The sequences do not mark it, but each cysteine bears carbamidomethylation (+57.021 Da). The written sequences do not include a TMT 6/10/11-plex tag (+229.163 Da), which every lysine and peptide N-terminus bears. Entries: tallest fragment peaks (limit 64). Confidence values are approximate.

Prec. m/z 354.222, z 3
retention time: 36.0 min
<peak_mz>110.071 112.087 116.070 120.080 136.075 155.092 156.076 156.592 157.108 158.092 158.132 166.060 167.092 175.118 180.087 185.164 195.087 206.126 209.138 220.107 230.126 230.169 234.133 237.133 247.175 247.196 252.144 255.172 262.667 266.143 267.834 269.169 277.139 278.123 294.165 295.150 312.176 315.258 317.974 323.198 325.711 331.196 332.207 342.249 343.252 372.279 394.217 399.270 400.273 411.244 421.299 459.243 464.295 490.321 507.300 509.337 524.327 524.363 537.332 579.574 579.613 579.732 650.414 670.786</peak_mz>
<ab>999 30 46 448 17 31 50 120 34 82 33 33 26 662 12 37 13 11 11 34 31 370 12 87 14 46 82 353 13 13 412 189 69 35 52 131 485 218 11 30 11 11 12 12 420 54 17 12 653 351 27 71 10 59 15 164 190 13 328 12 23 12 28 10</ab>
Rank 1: LGHLVHR
Estimated probability: 0.99
Other contenders: none
Modifications: only the fixed ones
Formula: C45[13C]4H82N15[15N]O10
Theoretical neutral mass: 1059.6504 Da
Matched intensity: 73%
Backbone bonds with an ion: 6 of 6
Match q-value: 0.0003
Precursor neutral mass: 1059.644 Da
Fragment matches:
ion	m/z
y1	175.118
y2	312.176
y2(2+)	156.592
y3	411.244
y3(2+)	206.126
y4	524.327
y4(2+)	262.667
y5(2+)	331.196
b1	343.252
b2	400.273
b3	537.332
b3(2+)	269.169
b4	650.414
b4(2+)	325.711
y1-H2O	157.108
y1-NH3	158.092
y2-H2O	294.165
y2-NH3	295.150
y3-NH3	394.217
y4-NH3	507.300
a1	315.258
a2	372.279
a3	509.337
int. GH-CO	167.092
int. GH	195.087
int. VH-CO	209.138
int. VH	237.133
imm H	110.071
imm R-NH3	112.087
cleaved tag	230.169

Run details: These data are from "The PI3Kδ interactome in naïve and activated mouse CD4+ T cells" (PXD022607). Source organism: Mus musculus. Protein digestion was performed with trypsin. Acquisition: HCD on Q Exactive Plus.